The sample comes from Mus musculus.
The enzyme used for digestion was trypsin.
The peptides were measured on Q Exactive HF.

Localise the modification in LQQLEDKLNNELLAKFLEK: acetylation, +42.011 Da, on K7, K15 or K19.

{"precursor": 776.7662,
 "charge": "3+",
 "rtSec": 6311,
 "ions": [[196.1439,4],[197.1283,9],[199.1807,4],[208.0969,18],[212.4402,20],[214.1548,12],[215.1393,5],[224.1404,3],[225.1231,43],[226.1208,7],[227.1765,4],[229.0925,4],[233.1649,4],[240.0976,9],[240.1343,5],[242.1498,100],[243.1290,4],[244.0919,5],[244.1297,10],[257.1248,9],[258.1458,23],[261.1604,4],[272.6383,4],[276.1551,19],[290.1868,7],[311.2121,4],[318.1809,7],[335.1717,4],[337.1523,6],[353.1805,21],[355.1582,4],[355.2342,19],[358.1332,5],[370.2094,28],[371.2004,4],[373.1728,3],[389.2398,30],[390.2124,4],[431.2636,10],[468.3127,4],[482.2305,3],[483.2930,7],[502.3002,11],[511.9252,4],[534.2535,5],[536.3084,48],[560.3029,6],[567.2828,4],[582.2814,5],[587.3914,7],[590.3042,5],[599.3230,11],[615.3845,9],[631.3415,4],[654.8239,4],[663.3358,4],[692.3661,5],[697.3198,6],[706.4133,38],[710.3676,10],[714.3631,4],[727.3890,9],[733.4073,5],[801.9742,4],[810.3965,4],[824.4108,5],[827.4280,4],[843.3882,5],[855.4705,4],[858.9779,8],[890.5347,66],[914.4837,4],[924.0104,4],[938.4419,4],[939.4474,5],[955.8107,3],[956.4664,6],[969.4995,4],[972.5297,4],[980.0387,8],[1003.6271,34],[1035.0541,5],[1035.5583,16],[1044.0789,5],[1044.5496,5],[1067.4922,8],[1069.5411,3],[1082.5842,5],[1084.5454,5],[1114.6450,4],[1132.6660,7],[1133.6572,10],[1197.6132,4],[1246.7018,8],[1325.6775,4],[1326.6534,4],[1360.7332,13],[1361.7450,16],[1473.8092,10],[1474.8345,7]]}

On the basis of y2 at 276.1551, y3 at 389.2398 and y4 at 536.3084, the site that fits is K15, not K19. ion(s): y5 at 706.4133, y7 at 890.5347 and y8 at 1003.6271 | fits: K15 | does not fit: K7. K15 is the site: LQQLEDKLNNELLAK[Acetyl]FLEK.

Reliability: confident, 99%
Assignments: 242.1498: b2, 890.5347: y7, 536.3084: y4, 225.1231: b2-NH3, 706.4133: y5, 1003.6271: y8, 389.2398: y3, 370.2094: b3, 258.1458: y2-H2O, 353.1805: b3-NH3, 355.2342: int(LAK[Acetyl]), 276.1551: y2, 1035.5583: y17-NH3²⁺, 1361.7450: y11 iso1, 1360.7332: y11, 214.1548: a2, 502.3002: int(LAK[Acetyl]F), 431.2636: int(K[Acetyl]FL), 244.1297: int(DK), 1473.8092: y12, 257.1248: int(QQ), 980.0387: y16²⁺, 858.9779: y14²⁺, 1246.7018: y10, 318.1809: int(K[Acetyl]F), 1132.6660: y9, 290.1868: int(K[Acetyl]F-CO), 483.2930: b4, 1044.0789: y17²⁺, 1082.5842: b9, 590.3042: b10-NH3²⁺, 1035.0541: y17-H2O²⁺, 244.0919: int(NE), 358.1332: int(NNE), 199.1807: int(LL-CO), 914.4837: y15-H2O²⁺, 1325.6775: b11, 355.1582: int(EDK-H2O), 654.8239: b11-NH3²⁺, 1114.6450: y9-H2O, 227.1765: int(LL), 261.1604: int(FL), 855.4705: b7, 663.3358: b11²⁺, 229.0925: int(NN), 233.1649: int(FL-CO), 224.1404: b2-H2O, 373.1728: int(EDK)